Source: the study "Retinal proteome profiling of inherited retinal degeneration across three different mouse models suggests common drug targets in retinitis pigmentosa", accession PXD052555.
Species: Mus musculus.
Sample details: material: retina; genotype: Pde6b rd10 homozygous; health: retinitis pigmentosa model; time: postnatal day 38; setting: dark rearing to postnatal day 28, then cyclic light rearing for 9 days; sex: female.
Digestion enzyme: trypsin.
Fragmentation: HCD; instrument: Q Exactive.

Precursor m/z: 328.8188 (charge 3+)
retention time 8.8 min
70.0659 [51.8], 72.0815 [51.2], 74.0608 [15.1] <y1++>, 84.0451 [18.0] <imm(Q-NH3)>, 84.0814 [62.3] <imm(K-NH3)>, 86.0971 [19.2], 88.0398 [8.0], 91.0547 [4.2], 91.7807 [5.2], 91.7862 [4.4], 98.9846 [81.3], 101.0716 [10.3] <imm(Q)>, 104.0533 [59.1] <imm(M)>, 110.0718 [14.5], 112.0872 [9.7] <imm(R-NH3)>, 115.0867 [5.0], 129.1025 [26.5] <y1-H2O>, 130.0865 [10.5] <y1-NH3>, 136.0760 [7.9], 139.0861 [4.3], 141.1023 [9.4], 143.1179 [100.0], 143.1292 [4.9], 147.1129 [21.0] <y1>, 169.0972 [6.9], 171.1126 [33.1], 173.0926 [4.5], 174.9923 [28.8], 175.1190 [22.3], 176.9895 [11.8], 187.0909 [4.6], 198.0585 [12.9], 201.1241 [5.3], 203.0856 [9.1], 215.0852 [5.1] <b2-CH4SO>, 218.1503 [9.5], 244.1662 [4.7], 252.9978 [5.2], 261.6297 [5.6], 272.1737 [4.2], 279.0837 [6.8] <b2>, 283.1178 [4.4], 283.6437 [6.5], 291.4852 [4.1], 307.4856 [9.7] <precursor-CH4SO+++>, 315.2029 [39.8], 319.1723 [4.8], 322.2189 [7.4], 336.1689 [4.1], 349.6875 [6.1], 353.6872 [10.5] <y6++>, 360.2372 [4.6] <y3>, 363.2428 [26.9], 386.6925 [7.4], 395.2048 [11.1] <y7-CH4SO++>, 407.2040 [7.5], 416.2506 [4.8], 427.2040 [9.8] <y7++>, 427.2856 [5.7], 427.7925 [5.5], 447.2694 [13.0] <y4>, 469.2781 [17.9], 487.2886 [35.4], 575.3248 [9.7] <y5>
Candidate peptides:
1. MM(+15.99)MQSGRK: 0.75
2. M(+15.99)MMQSGRK: 0.20
Too few site-determining ions to place the modification firmly.